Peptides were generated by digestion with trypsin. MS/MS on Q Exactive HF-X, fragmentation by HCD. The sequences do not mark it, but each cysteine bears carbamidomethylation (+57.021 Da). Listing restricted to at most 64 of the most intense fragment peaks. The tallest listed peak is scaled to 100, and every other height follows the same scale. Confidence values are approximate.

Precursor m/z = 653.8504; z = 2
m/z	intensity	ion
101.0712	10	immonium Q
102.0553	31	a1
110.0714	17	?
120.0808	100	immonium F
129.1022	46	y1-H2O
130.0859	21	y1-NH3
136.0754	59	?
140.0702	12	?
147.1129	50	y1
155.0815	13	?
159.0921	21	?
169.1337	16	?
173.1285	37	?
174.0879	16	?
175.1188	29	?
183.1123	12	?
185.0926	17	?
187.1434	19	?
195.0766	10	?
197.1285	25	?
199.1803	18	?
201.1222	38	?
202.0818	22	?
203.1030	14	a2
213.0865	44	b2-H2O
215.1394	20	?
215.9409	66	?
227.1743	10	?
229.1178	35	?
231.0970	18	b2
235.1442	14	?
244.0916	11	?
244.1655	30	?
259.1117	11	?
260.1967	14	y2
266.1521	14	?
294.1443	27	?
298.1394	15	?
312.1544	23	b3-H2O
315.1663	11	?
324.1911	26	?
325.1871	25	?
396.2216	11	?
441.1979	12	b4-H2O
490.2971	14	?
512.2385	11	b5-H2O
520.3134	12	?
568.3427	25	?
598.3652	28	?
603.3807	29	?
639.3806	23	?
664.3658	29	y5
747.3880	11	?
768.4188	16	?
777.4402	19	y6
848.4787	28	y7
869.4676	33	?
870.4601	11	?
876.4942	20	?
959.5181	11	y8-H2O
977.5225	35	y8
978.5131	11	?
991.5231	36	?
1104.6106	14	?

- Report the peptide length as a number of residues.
  The peptide has 11 residues.

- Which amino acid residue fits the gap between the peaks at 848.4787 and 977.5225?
  That is a gap of 129.0438, so it matches glutamate (E) (residue mass 129.0426).

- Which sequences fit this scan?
  ETVEAIEQFLK, very strong, 99%

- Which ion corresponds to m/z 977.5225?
  Ion: y8. m/z: 977.5225. Corresponds to the last 8 residues (EAIEQFLK), charge 1+.

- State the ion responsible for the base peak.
  That peak, m/z 120.0808, is immonium F: the immonium ion of phenylalanine.

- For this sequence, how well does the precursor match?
  Taking 653.8481 as the calculated m/z, the error equals +3.5 ppm.